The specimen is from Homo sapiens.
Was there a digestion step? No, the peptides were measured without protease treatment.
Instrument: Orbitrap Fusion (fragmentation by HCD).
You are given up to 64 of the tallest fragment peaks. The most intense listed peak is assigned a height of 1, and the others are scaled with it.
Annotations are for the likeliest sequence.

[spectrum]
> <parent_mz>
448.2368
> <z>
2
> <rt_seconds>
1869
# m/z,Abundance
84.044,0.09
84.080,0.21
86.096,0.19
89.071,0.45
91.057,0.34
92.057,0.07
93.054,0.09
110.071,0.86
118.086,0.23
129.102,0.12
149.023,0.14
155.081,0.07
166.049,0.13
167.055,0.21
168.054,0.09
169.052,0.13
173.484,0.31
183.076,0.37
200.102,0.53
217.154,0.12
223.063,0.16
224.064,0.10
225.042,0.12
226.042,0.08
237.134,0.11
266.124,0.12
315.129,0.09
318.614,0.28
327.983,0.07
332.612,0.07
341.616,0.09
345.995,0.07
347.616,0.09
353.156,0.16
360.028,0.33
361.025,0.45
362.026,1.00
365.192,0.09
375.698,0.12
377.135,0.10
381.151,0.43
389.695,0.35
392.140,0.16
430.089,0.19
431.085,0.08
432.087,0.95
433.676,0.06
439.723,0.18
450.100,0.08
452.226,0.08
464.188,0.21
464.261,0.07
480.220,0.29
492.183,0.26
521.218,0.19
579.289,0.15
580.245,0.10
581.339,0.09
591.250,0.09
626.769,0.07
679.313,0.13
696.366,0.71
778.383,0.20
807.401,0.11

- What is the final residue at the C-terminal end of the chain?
  Valine (V)

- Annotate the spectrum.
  {"118.086": "y1", "217.154": "y2", "581.339": "y6", "696.366": "y7", "200.102": "b2", "315.129": "b3", "580.245": "b6", "679.313": "b7", "778.383": "b8", "389.695": "b8 2+", "807.401": "y8-NH3", "183.076": "b2-NH3", "439.723": "precursor-NH3 2+", "266.124": "int(GAH)", "365.192": "int(GAHV)", "381.151": "int(DGAH)", "84.044": "imm. Q-NH3", "110.071": "imm. H"}

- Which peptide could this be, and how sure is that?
  1. AQDGAHVVV (prob. 99%)

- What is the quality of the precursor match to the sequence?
  Referenced to the computed m/z of 448.2352, the error is +3.5 ppm.

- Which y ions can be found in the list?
  y1, y2, y6 and y7.

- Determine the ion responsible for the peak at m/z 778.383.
  m/z 778.383 is b8: the first 8 residues (AQDGAHVV), charge 1+.

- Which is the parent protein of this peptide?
  Putative dehydrogenase/reductase SDR family member 4-like 1 (DHRS4L1, P0CG22), residues 53 to 61; number of other genes with the same peptide: 1.